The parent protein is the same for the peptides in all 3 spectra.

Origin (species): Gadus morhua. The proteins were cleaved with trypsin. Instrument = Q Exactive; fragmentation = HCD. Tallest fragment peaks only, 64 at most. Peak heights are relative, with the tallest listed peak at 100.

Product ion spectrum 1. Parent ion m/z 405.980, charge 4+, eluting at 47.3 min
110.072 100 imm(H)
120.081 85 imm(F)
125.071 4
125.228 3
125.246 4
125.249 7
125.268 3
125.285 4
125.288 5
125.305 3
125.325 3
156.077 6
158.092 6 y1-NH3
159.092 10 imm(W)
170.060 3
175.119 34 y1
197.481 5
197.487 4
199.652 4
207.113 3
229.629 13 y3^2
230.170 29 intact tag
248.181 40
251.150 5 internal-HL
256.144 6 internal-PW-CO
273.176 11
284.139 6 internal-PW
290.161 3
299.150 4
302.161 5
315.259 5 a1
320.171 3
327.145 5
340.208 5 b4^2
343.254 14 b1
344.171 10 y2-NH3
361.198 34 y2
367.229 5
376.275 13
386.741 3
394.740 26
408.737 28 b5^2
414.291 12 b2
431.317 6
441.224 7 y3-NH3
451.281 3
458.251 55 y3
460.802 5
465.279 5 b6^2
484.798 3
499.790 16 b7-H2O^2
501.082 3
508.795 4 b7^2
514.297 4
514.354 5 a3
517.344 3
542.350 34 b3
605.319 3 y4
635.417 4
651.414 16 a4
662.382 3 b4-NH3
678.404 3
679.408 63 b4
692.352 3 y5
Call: [+229.1629]-LAQHHLSFPWR
Certainty: 0.99

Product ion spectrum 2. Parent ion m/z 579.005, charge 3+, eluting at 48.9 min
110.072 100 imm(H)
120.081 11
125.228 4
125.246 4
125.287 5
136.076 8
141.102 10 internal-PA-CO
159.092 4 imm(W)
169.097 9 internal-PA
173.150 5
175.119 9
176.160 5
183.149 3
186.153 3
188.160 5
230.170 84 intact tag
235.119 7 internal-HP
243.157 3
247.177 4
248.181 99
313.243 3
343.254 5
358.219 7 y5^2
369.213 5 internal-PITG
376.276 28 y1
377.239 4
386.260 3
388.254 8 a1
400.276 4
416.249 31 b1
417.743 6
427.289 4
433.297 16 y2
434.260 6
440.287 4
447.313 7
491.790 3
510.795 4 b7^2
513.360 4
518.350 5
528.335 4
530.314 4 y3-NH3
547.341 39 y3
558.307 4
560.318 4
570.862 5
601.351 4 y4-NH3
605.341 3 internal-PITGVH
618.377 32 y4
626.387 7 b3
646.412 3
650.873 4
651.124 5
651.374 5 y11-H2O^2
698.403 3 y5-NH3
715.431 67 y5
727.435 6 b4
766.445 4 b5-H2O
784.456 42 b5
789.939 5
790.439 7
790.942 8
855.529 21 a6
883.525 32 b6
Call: [+229.1629]-WPITGVHPANGK[+229.1629]
Certainty: 0.99

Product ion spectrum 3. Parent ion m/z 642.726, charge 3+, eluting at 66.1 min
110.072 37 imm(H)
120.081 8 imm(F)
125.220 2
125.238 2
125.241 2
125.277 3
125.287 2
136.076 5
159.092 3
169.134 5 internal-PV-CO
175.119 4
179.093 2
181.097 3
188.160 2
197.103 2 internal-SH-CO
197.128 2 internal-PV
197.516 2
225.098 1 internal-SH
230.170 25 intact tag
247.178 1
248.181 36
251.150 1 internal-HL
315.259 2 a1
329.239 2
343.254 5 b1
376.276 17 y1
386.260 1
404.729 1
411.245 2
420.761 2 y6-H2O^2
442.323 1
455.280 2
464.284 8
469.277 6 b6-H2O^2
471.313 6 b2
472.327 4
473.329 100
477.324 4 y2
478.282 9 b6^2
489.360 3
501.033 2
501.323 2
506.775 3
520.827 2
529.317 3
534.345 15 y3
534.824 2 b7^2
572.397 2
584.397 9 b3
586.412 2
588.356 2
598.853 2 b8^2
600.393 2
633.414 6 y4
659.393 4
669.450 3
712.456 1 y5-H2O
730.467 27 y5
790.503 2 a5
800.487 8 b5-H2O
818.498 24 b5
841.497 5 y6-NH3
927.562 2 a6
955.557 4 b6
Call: [+229.1629]-LQIFSHLQPVGTK[+229.1629]
Certainty: 0.99

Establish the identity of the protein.
Hexose-6-phosphate dehydrogenase (glucose 1-dehydrogenase) (h6pd, A0A8C4ZNK7).

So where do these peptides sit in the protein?
LQIFSHLQPVGTK (301-313), LAQHHLSFPWR (605-615), WPITGVHPANGK (772-783).

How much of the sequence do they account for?
Together they cover 36 out of 795 residues (5%).